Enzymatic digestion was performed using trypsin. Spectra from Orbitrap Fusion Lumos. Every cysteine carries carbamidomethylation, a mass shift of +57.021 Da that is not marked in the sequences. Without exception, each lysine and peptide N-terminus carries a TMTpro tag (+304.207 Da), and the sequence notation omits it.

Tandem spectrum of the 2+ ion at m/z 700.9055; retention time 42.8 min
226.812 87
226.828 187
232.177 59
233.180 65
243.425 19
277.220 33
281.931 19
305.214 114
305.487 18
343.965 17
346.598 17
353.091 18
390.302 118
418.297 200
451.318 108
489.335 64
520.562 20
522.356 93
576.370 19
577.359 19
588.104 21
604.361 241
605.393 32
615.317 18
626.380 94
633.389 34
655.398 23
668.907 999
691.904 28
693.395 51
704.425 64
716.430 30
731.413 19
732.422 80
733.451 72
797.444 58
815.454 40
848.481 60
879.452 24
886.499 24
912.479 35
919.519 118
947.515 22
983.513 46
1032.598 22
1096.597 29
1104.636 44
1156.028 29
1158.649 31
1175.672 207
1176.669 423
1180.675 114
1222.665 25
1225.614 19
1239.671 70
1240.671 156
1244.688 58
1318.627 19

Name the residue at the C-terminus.
The residue is lysine (K).

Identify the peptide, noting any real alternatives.
IADQM[+15.9949]AK
P(correct): 99%
Not ruled out: none found

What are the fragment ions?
[(305.21, "tag ion"), (390.30, "a1"), (418.30, "b1"), (451.32, "y1"), (489.34, "b2"), (522.36, "y2"), (576.37, "a3"), (604.36, "b3"), (605.39, "y3-CH4SO"), (668.91, "precursor-CH4SO++"), (691.90, "precursor-H2O++"), (704.43, "a4"), (732.42, "b4"), (733.45, "y4-CH4SO"), (797.44, "y4"), (815.45, "b5-CH4SO"), (848.48, "y5-CH4SO"), (879.45, "b5"), (886.50, "b6-CH4SO"), (912.48, "y5"), (919.52, "y6-CH4SO"), (983.51, "y6")]

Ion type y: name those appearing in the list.
y1, y2, y4, y5 and y6.

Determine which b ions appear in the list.
b1, b2, b3, b4 and b5.